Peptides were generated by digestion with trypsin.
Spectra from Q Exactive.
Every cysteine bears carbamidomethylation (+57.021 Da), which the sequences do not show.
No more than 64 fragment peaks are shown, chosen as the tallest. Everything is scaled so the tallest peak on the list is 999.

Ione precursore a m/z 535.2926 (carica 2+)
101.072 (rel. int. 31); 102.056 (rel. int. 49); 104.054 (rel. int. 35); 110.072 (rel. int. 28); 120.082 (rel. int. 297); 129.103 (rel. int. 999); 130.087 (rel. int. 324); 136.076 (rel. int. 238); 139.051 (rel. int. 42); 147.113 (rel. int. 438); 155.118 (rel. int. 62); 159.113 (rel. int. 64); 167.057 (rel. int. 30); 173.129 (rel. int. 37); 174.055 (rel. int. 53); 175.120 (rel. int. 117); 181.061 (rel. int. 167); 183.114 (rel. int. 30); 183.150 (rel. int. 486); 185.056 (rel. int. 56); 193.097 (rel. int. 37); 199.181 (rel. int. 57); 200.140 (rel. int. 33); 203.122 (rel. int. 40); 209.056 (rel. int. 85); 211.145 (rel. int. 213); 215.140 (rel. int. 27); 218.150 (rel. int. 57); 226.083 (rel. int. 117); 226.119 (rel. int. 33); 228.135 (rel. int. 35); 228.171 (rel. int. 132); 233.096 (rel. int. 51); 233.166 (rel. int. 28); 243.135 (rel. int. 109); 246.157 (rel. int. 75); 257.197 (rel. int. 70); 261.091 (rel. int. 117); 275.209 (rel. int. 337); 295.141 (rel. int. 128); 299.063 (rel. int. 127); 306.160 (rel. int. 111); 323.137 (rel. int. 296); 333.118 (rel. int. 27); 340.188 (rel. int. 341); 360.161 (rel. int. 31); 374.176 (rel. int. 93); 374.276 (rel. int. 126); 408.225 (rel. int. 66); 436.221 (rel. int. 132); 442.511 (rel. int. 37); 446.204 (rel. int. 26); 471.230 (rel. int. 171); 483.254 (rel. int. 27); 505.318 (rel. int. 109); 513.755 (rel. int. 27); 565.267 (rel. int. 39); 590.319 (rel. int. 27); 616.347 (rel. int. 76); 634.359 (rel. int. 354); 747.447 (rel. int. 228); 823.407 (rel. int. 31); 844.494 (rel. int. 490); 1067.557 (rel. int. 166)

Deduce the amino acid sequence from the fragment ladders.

At charge 2+, a precursor m/z of 535.2926 gives a neutral mass of 1068.571 Da.

The y ladder begins at 19.018 (water plus a proton) and is read from the C-terminus:
y1 147.113: +128.095 = K
y2 275.209: +128.096 = K
y3 374.276: +99.067 = V
y4 505.318: +131.042 = M
y5 634.359: +129.041 = E
y6 747.447: +113.088 = L/I
y7 844.494: +97.047 = P
From the final y ion to the full peptide (MH+): 225.08 = an open gap

b series, N-terminal end first, starting from the mass of a proton (1.007):
b ion 226.083: +225.076 = an open gap
b ion 323.137: +97.054 = P
b ion 436.221: +113.084 = L/I
b ion 565.267: +129.046 = E

Result: [225.076]PLEMVKK, incomplete where a mass is shown. L = Leu or Ile.

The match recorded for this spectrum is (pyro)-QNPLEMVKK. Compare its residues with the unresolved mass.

- (pyro)-QN: calculated 225.075, observed 225.076
Total: 1068.564 Da calculated, 1068.571 Da from the precursor.

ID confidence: high
Ions assigned:
y1 147.113
y2 275.209
y3 374.276
y4 505.318
y5 634.359
y6 747.447
y7 844.494
b2 226.083
b3 323.137
b4 436.221
b5 565.267
y1-H2O 129.103
y1-NH3 130.087
y2-H2O 257.197
y5-H2O 616.347
b2-NH3 209.056
a3 295.141
a4 408.225
internal PLE 340.188
internal EMV 360.161
internal LEM 374.176
internal PLEM 471.230
immonium Q 101.072
immonium E 102.056
immonium M 104.054